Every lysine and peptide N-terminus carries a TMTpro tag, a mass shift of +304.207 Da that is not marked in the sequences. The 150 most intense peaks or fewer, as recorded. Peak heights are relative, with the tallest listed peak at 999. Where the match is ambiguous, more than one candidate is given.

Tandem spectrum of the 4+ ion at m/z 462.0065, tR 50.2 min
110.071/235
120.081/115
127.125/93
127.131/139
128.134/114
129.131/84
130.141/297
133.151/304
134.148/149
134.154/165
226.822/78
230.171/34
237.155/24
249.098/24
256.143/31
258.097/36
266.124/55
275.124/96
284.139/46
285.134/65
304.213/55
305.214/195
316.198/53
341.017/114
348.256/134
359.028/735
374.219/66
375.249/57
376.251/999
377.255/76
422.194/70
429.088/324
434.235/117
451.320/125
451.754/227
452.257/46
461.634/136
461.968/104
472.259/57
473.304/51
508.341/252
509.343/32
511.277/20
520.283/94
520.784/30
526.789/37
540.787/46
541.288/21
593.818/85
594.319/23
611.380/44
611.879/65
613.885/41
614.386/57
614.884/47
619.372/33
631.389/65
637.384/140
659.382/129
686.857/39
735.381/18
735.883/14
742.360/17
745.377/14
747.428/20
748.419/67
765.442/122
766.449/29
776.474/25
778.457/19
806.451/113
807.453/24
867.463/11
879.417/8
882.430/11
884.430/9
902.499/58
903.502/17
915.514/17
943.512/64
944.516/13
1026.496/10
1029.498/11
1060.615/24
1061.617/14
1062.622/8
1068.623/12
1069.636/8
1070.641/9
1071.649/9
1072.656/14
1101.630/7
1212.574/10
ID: APWFHHQEGK (prob. 99%)
Molecular formula: C74[13C]14H127N19[15N]4O20; Precursor error: -0.5 ppm; Matched intensity: 70%; Bond coverage: 9 of 9; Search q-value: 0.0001; Precursor neutral mass: 1843.997 Da
Peak assignments: imm. H = 110.071; imm. F = 120.081; tag reporter = 127.125; tag reporter = 127.131; tag reporter = 128.134; tag reporter = 129.131; tag reporter = 130.141; tag reporter = 133.151; tag reporter = 134.148; tag reporter = 134.154; internal PW-28 = 256.143; internal HQ = 266.124; internal HH = 275.124; internal PW = 284.139; internal FH = 285.134; tag ion = 305.214; a1 = 348.256; y4-18^2 = 374.219; b1 = 376.251; b1 M+1 = 377.255; internal FHH = 422.194; y1 = 451.320; y5^2 = 451.754; y5^2 M+1 = 452.257; b5^2 = 472.259; b2 = 473.304; y2 = 508.341; y2 M+1 = 509.343; y6-18^2 = 511.277; y6^2 = 520.283; y6^2 M+1 = 520.784; b6^2 = 540.787; b6^2 M+1 = 541.288; y7^2 = 593.818; y7^2 M+1 = 594.319; y3-18 = 619.372; a3 = 631.389; y3 = 637.384; b3 = 659.382; y8^2 = 686.857; y9^2 = 735.381; y9^2 M+1 = 735.883; y4-18 = 747.428; y4-17 = 748.419; y4 = 765.442; y4 M+1 = 766.449; a4 = 778.457; b4 = 806.451; b4 M+1 = 807.453; y5 = 902.499; y5 M+1 = 903.502; a5 = 915.514; b5 = 943.512; b5 M+1 = 944.516

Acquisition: Protease for the digest: trypsin. These spectra were measured on Orbitrap Fusion Lumos.